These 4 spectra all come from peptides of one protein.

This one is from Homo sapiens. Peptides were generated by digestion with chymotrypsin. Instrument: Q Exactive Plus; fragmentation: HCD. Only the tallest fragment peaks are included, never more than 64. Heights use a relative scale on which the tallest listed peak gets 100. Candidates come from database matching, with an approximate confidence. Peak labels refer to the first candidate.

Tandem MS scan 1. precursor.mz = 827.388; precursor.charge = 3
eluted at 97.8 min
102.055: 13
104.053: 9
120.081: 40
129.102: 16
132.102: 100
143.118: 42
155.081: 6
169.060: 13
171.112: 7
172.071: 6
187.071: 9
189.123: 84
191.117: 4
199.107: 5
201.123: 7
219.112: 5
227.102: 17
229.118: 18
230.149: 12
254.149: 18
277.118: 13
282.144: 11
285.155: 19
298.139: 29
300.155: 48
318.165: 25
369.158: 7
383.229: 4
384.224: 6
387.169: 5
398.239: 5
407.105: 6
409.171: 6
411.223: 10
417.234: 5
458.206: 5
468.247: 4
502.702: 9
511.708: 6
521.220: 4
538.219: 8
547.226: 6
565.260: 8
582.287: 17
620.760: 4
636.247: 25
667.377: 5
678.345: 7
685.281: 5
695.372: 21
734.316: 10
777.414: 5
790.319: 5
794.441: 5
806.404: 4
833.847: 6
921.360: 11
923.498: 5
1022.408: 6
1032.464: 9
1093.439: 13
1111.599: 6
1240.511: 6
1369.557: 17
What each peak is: y1 132.102; y2 189.123; y3-H2O 300.155; immonium F 120.081; PEA internal 298.139; b5 636.247; y3 318.165; LGN internal 285.155; VE internal 229.118; PEALGN internal 582.287; EP internal 227.102; b12 1369.557; EG-H2O internal 169.060; FE internal 277.118; immonium E 102.055; b10 1093.439; b2 230.149; b8 921.360; PEAL internal 411.223; b19^2 1032.464; EG internal 187.071; immonium M 104.053; b9-H2O^2 502.702; b10-H2O^2 538.219; y2-H2O 171.112; VE-CO internal 201.123; GN internal 172.071; GNLV internal 384.224; b9^2 511.708; b15^2 833.847; b9 1022.408; PG internal 155.081; MC[Carbamidomethyl]D internal 407.105; b11 1240.511; b10^2 547.226; y11 1111.599; AF internal 219.112; b7 790.319; b12^2 685.281; y4 417.234; LGNL internal 398.239; PGMTA internal 458.206; PGMT internal 387.169; EP-CO internal 199.107; b4 521.220; b11^2 620.760; PEALG internal 468.247; AF-CO internal 191.117
Best candidate: TKMC[Carbamidomethyl]DPGMTAFEPEALGNLVEGL (almost certain, 99%)

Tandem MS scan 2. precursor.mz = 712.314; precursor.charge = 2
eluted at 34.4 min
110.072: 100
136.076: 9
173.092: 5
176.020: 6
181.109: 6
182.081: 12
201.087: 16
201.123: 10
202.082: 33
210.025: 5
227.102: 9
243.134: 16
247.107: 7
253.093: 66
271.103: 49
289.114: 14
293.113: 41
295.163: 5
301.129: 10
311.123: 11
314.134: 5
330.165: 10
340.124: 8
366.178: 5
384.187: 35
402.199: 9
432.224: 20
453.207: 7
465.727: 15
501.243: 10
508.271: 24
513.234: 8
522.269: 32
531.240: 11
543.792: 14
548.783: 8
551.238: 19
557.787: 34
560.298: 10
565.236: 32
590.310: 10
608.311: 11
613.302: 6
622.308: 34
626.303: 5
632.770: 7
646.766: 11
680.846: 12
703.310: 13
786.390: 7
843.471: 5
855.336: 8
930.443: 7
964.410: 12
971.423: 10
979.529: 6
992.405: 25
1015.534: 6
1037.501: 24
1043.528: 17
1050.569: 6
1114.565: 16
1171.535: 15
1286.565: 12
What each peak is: immonium H 110.072; b2 253.093; b10^2 565.236; b9 992.405; y3 432.224; y10 1171.535; p-H2O^2 703.310; a9 964.410; y11 1286.565; b11^2 646.766; y8 971.423; ISE internal 330.165; immonium Y 136.076; b3 340.124; b4 453.207; y5 626.303; y2 295.163
Best candidate: HDSISEEGHHYL (almost certain, 99%)

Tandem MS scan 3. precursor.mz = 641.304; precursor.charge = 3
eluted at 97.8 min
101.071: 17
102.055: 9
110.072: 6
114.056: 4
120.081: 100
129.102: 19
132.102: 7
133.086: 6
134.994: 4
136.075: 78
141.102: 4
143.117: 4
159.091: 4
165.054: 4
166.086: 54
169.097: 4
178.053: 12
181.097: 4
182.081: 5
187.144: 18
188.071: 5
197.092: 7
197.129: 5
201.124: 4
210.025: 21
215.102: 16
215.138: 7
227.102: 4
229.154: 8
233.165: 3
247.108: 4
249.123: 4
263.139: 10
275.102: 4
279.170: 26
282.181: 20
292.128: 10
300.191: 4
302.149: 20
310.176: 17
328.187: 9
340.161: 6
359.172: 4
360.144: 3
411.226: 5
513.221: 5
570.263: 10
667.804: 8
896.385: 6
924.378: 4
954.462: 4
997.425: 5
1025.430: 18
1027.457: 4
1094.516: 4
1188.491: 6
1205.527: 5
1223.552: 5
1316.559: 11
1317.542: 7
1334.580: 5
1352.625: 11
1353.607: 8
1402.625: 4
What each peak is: immonium F 120.081; immonium Y 136.075; y1 166.086; y2 279.170; TI-CO internal 187.144; immonium Q 101.071; b3-H2O 310.176; b2 215.102; b11 1352.625; YQ internal 292.128; immonium E 102.055; b3 328.187; b11-H2O^2 667.804; b2-H2O 197.092; TI internal 215.138; TI-H2O internal 197.129; b4-H2O 411.226; b10 1223.552; b11-H2O 1334.580; a3 300.191; FT internal 249.123; b1 114.056; b9 1094.516
Best candidate: [Acetyl]-ATITC[Carbamidomethyl]TRFTEEYQLF (almost certain, 99%)

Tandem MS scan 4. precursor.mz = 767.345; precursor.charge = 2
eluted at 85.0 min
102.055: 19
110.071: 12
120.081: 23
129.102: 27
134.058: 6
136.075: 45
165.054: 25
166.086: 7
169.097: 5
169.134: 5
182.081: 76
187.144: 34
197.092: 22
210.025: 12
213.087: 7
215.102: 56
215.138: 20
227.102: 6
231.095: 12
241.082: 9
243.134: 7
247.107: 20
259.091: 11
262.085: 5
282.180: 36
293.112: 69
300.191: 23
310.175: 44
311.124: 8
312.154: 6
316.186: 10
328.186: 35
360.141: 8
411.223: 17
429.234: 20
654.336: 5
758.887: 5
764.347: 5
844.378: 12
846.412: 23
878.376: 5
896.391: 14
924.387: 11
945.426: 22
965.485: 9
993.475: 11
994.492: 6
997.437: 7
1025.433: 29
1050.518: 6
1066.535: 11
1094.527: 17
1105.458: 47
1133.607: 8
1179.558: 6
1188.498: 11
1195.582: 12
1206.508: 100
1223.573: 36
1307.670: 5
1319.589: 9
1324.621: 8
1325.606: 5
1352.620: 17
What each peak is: y9 1206.508; y1 182.081; y2-H2O 293.112; b2 215.102; y8 1105.458; immonium Y 136.075; b3-H2O 310.175; b10 1223.573; b3 328.186; TI-CO internal 187.144; immonium F 120.081; b7 846.412; a3 300.191; b2-H2O 197.092; y7 945.426; b4 429.234; TI internal 215.138; immonium E 102.055; b11 1352.620; b4-H2O 411.223; b9 1094.527; TE internal 231.095; a10 1195.582; y6 844.378; a9 1066.535; y9-H2O 1188.498; b8 993.475; EE internal 259.091; TIT internal 316.186; EE-H2O internal 241.082; a8 965.485; y10 1319.589; TEE internal 360.141; a11 1324.621; y2 311.124; TE-H2O internal 213.087; TC[Carbamidomethyl] internal 262.085
Best candidate: [Acetyl]-ATITC[Carbamidomethyl]TRFTEEY (almost certain, 99%)

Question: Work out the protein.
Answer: Calcium/calmodulin-dependent protein kinase type II subunit alpha (CAMK2A, Q9UQM7).

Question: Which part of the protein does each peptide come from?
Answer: ATITCTRFTEEY (2-13), ATITCTRFTEEYQLF (2-16), HDSISEEGHHYL (76-87), TKMCDPGMTAFEPEALGNLVEGL (370-392).

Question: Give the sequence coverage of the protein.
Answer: Out of 478 residues, 50; that is 10%.